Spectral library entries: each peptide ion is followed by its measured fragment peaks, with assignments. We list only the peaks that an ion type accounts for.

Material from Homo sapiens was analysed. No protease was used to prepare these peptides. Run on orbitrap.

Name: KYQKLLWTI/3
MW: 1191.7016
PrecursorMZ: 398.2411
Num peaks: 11
132.102 89 y1
136.076 50 imm Y
159.092 100 imm W
233.150 13 y2
292.166 10 b2
420.225 19 b3
548.319 9 b4
643.394 12 b5-18
661.404 16 b5
746.491 14 a6
774.489 10 b6
Assignment confidence: 0.99